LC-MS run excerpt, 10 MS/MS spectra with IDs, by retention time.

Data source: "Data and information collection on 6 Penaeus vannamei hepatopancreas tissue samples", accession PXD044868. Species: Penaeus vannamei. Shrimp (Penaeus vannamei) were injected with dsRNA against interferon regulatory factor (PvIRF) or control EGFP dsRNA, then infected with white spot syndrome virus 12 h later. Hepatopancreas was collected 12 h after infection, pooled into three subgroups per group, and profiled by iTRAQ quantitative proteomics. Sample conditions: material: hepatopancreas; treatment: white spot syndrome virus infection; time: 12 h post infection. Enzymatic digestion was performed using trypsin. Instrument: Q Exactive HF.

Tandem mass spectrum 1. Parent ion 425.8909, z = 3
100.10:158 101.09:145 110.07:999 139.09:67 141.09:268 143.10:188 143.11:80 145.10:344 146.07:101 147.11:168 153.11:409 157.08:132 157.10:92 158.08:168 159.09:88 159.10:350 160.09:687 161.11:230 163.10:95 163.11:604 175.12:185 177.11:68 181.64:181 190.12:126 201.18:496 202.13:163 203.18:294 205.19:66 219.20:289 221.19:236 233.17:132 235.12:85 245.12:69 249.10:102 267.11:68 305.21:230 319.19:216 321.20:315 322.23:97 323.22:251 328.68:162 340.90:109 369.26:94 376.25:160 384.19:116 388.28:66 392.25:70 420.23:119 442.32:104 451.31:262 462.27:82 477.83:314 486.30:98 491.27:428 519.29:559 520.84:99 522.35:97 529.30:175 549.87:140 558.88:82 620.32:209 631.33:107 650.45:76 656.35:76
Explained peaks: 175.12: y1+, 462.27: y4+, 519.29: y5+, 656.35: y6+, 328.68: y6++, 376.25: b1+, 491.27: b2+, 620.32: b3+, 245.12: y2-NH3+, 384.19: y7-H2O++, 110.07: imm(H), 305.21: whole tag
Candidates, best first:
1. (+304.21)-ADEHGSISR | 99%
Chemical formula: C45[13C]7H86N17[15N]O19; Error: -1.0 ppm; Matched intensity: 25%; Neutral mass: 1274.651 Da

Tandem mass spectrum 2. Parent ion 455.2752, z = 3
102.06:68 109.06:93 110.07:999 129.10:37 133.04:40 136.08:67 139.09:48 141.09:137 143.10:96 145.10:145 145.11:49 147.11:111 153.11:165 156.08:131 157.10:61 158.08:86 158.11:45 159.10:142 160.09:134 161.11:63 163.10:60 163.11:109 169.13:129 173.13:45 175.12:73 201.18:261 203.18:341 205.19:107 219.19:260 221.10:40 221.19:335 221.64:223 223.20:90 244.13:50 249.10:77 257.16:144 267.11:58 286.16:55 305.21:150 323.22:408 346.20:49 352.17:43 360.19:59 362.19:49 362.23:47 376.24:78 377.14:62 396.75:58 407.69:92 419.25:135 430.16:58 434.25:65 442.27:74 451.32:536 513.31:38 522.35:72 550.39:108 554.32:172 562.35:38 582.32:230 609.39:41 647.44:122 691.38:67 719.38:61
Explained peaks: 451.32: y1+, 522.35: y2+, 609.39: y3+, 442.27: b1+, 221.64: b1++, 513.31: b2+, 257.16: b2++, 102.06: imm(E), 110.07: imm(H), 305.21: whole tag
Candidates, best first:
1. (+304.21)-HALESAK(+304.21) | 85%
Chemical formula: C46[13C]14H102N16[15N]2O17; Error: -3.1 ppm; Matched intensity: 29%; Neutral mass: 1362.804 Da

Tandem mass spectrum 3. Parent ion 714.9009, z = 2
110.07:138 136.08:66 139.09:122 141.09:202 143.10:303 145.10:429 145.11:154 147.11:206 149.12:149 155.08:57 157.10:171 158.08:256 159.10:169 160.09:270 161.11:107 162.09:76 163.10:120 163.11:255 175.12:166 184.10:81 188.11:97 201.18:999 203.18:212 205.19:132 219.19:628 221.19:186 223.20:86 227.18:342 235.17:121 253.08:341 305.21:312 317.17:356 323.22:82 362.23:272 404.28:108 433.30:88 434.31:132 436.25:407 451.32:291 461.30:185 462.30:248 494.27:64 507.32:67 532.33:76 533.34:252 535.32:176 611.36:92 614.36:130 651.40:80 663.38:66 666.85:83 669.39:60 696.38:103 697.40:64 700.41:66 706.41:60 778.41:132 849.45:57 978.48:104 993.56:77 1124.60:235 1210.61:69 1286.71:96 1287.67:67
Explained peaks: 451.32: y1+, 651.40: y3+, 993.56: y6+, 436.25: b1+, 535.32: b2+, 663.38: b3+, 778.41: b4+, 849.45: b5+, 978.48: b6+, 433.30: y1-H2O+, 507.32: a2+
Candidates, best first:
1. (+304.21)-MVQDAEK(+304.21) | 85%
Chemical formula: C47[13C]14H105N15[15N]2O19S; Error: -2.2 ppm; Matched intensity: 14%; Neutral mass: 1427.787 Da

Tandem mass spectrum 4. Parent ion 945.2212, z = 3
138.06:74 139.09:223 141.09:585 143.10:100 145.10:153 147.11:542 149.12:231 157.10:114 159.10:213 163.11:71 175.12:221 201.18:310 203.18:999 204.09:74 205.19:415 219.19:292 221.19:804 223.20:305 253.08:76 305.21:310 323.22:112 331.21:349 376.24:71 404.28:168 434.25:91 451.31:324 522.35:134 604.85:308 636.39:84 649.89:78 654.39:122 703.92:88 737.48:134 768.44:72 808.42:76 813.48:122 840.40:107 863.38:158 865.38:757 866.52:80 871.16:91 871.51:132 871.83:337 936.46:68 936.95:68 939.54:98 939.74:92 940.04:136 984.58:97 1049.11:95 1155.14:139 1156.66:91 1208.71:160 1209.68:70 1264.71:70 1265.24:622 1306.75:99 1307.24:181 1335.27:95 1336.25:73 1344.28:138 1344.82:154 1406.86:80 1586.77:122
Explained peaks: 451.31: y1+, 522.35: y2+, 636.39: y3+, 649.89: y6++, 813.48: y9++, 984.58: y12++, 1208.71: b5+, 604.85: b5++, 654.39: b6++, 1406.86: b7+, 703.92: b7++, 768.44: b8++, 1049.11: b10++, 1156.66: b12++, 939.54: precursor-NH3+++
Candidates, best first:
1. (+304.21)-K(+304.21)EINDVVEK(+304.21)ETNAK(+304.21) | 99%
Chemical formula: C96[13C]28H213N31[15N]4O38; Error: -7.5 ppm; Matched intensity: 15%; Neutral mass: 2832.642 Da

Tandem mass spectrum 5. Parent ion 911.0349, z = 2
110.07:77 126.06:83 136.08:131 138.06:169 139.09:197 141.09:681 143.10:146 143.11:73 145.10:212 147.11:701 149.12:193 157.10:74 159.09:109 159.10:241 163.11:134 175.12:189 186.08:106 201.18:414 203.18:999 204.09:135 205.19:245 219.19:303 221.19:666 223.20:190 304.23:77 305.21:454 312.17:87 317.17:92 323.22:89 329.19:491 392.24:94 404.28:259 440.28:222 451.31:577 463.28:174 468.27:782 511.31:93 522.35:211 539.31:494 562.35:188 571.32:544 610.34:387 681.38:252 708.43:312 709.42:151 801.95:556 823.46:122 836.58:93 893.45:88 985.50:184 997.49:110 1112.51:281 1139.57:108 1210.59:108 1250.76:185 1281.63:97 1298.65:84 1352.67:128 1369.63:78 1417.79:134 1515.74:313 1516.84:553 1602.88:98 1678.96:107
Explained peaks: 175.12: y1+, 329.19: y3+, 571.32: y5+, 985.50: y9+, 1417.79: y10+, 404.28: b1+, 836.58: b2+, 1250.76: b6+, 312.17: y3-NH3+
Candidates, best first:
1. (+304.21)-VK(+304.21)GEIDIEGPR | 90%
Chemical formula: C66[13C]14H137N21[15N]2O24; Error: -3.6 ppm; Matched intensity: 14%; Neutral mass: 1820.055 Da

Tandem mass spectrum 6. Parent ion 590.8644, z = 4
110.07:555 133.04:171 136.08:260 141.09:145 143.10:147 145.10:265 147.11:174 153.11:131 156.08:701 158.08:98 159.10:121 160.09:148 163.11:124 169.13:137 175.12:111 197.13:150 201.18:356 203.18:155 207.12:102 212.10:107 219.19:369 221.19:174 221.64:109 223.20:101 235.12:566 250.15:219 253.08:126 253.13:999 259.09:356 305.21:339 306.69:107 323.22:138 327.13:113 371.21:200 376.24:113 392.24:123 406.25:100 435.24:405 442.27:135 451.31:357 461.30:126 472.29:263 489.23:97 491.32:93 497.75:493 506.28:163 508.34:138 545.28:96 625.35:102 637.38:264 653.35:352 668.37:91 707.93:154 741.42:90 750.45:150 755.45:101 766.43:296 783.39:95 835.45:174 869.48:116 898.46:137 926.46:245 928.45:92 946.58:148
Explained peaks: 451.31: y1+, 637.38: y3+, 946.58: y6+, 442.27: b1+, 221.64: b1++, 250.15: b2++, 306.69: b3++, 741.42: b4+, 371.21: b4++, 869.48: b5+, 435.24: b5++, 707.93: b7++, 472.29: b7+++, 110.07: imm(H), 305.21: whole tag
Candidates, best first:
1. (+304.21)-HGLEQIK(+304.21)PVIGEK(+304.21) | 99%
Chemical formula: C86[13C]21H182N27[15N]3O28; Error: -3.0 ppm; Matched intensity: 26%; Neutral mass: 2359.428 Da

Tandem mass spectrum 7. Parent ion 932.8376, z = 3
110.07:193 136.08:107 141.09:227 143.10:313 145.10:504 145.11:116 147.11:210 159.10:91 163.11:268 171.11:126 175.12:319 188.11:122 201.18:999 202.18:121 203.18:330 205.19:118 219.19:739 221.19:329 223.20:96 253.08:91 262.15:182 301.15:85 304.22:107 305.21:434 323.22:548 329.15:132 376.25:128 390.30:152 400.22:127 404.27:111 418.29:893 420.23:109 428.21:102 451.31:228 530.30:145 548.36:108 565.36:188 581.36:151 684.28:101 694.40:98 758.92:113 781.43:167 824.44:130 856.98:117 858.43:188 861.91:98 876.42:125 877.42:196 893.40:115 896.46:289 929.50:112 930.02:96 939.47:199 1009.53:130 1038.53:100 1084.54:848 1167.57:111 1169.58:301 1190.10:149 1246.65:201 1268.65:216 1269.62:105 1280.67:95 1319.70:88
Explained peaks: 175.12: y1+, 530.30: y4+, 858.43: y7+, 1084.54: y9+, 758.92: y10++, 929.50: y13++, 1190.10: y18++, 418.29: b1+, 581.36: b2+, 824.44: b5+, 939.47: b6+, 1038.53: b7+, 1167.57: b8+, 1280.67: b9+, 856.98: b10++, 390.30: a1+, 329.15: internal-EAQ, 136.08: imm(Y), 305.21: whole tag
Candidates, best first:
1. (+304.21)-IYGADDVEIK(+304.21)PEAQEQINR | 99%
Chemical formula: C108[13C]14H198N32[15N]2O40; Error: -0.2 ppm; Matched intensity: 32%; Neutral mass: 2795.491 Da

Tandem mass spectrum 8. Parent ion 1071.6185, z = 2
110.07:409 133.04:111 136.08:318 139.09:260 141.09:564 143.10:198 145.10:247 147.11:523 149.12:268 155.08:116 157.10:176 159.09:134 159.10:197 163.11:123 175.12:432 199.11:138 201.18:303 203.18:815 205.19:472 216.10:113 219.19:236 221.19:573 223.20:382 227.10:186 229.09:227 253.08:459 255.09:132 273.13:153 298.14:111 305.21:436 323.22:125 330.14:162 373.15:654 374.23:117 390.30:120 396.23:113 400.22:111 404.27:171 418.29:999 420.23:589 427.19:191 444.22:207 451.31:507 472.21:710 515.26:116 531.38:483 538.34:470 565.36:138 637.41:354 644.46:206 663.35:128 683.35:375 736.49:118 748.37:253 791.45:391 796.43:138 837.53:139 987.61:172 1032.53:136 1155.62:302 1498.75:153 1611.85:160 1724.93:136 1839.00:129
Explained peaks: 175.12: y1+, 515.26: y4+, 683.35: y6+, 796.43: y7+, 1155.62: y10+, 1498.75: y13+, 1611.85: y14+, 1724.93: y15+, 418.29: b1+, 531.38: b2+, 644.46: b3+, 987.61: b6+, 390.30: a1+, 136.08: imm(Y)
Candidates, best first:
1. (+304.21)-LILTNQPYVLPAPQDR | 99%
Chemical formula: C91[13C]7H160N25[15N]O27; Error: +3.4 ppm; Matched intensity: 23%; Neutral mass: 2141.222 Da

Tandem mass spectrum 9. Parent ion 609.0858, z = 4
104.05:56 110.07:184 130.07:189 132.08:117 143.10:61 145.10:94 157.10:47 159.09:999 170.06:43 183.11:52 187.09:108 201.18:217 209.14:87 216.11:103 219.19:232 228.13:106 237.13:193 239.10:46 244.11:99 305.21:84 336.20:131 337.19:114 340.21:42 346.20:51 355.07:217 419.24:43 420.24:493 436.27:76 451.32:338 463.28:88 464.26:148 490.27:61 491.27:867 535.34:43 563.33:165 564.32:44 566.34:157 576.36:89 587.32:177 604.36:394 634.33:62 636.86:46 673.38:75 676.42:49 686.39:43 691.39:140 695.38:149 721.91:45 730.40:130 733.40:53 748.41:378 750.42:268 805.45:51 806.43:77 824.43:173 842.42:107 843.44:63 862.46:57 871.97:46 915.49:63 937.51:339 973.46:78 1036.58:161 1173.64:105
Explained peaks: 451.32: y1+, 566.34: y2+, 695.38: y3+, 824.43: y4+, 937.51: y5+, 1036.58: y6+, 1173.64: y7+, 587.32: y7++, 636.86: y8++, 686.39: y9++, 721.91: y10++, 750.42: y11++, 871.97: y13++, 915.49: y14++, 420.24: b1+, 491.27: b2+, 604.36: b3+, 691.39: b4+, 748.41: b5+, 805.45: b13++, 673.38: b4-H2O+, 730.40: b5-H2O+, 463.28: a2+, 576.36: a3+, 209.14: internal-VH-CO, 216.11: internal-GW-CO, 228.13: internal-GAV, 237.13: internal-VH, 244.11: internal-GW, 336.20: internal-VVH, 110.07: imm(H), 159.09: imm(W), 305.21: whole tag
Candidates, best first:
1. (+304.21)-DALSGWGAVVHVIEEDK(+304.21) | 99%
Chemical formula: C95[13C]14H173N27[15N]2O33; Error: -0.8 ppm; Matched intensity: 71%; Neutral mass: 2432.314 Da

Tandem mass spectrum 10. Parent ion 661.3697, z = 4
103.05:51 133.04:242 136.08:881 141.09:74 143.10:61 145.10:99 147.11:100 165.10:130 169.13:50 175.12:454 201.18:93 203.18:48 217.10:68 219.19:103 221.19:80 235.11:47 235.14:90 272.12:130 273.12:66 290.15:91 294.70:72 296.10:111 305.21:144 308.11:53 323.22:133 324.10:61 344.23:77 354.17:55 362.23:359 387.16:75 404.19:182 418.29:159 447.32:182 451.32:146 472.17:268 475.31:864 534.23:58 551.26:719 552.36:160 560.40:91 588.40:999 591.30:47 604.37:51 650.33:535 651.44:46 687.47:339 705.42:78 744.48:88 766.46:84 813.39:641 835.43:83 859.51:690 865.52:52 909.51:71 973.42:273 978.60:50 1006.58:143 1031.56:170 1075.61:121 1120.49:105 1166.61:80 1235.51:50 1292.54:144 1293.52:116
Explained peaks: 451.32: y1+, 552.36: y2+, 651.44: y3+, 766.46: y4+, 865.52: y5+, 978.60: y6+, 418.29: b1+, 604.37: b2+, 705.42: b3+, 909.51: b5+, 305.21: whole tag
Candidates, best first:
1. (+304.21)-IWTFGPESTGGNILVDVTK(+304.21) | 90%
Chemical formula: C107[13C]14H192N28[15N]2O35; Error: -3.0 ppm; Matched intensity: 9%; Neutral mass: 2641.450 Da